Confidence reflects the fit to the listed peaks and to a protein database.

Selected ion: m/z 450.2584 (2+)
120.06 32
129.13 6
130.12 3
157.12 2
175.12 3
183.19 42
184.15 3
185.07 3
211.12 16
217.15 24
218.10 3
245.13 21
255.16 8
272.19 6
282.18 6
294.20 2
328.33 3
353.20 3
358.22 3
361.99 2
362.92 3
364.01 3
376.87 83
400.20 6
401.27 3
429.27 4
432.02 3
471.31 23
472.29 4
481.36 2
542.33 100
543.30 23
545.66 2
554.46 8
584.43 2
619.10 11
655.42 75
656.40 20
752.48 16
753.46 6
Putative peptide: FPIAAQPR 99%
Formula: C42H66N12O10
Calculated monoisotopic mass: 898.5025 Da
Error: -0.3 ppm
Share of listed intensity explained: 73%
Backbone bonds with an ion: 7 of 7
Observed mass: 898.502 Da
Order not fixed by the main ion series: none
Assigned peaks:
157.12 → y1-H2O
175.12 → y1
217.15 → a2
245.13 → b2
255.16 → y2-NH3
272.19 → y2
328.33 → y6 2+
358.22 → b3
376.87 → y7 2+
400.20 → y3
429.27 → b4
471.31 → y4
542.33 → y5
543.30 → y5 13C
655.42 → y6
656.40 → y6 13C
752.48 → y7
753.46 → y7 13C

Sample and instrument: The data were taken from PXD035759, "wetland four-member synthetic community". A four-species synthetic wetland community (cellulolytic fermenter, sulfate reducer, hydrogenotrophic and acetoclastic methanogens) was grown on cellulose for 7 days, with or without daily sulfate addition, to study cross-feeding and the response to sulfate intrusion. Sample details: organism: Ruminiclostridium cellulolyticum + Desulfovibrio vulgaris + Methanospirillum hungatei + Methanosaeta concilii; strain: H10 + Hildenborough + JF-1 + GP6; material: cells (quad-culture cell pellet); medium: modified VM medium with 10 g/L cellulose. The proteins had been digested by trypsin. Recorded with HCD fragmentation (instrument: LTQ Orbitrap Elite). Low-resolution MS/MS; allow 0.5 m/z on fragment masses.